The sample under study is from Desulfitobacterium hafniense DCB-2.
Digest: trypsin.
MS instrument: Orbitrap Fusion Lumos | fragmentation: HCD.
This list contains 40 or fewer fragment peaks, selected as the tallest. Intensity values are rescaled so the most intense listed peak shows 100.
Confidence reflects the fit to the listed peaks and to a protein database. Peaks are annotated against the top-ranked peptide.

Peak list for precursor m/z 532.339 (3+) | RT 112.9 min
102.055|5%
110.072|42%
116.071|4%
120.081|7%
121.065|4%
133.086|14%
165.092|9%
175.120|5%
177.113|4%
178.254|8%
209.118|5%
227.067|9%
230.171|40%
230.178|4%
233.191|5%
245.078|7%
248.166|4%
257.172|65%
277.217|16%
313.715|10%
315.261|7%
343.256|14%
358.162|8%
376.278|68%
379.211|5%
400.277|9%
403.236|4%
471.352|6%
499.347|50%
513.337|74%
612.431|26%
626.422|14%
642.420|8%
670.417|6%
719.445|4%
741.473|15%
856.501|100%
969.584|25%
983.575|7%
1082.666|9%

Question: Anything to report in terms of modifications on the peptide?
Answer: Yes. The peptide carries the following: a TMT 6/10/11-plex tag on the N-terminus, deamidation on N6 and a TMT 6/10/11-plex tag on K10.

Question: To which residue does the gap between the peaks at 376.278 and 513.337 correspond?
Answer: The gap comes to 137.059. The residue that fits is histidine (H), residue mass 137.059.

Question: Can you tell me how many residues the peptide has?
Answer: Residue count: 10.

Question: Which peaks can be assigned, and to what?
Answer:
* 376.278 = y1 +K(tmt)
* 513.337 = y2 +H
* 257.172 = y2++
* 626.422 = y3 +L
* 313.715 = y3++
* 983.575 = y6 +EN(deam)L
* 343.256 = b1 +(tmt)-I
* 400.277 = b2 +G
* 499.347 = b3 +V
* 612.431 = b4 +I
* 741.473 = b5 +E
* 856.501 = b6 +N(deam)
* 969.584 = b7 +L
* 1082.666 = b8 +L
* 315.261 = a1
* 471.352 = a3
* 227.067 = EN(deam)-H2O internal
* 245.078 = EN(deam) internal
* 358.162 = IEN(deam) internal
* 102.055 = imm(E)
* 110.072 = imm(H)
* 230.171 = tag ion

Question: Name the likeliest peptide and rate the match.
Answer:
1. (tmt)-IGVIEN(deam)LLHK(tmt) [0.99]

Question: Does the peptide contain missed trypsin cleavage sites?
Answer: No missed cleavages.

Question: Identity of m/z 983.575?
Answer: m/z 983.575: y6, the last 6 residues (ENLLHK), charge 1+.

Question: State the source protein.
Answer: Phosphoglycerate kinase (pgk, B8FXW2), residues 204 to 213.

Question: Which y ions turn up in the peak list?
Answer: y1, y2, y3 and y6.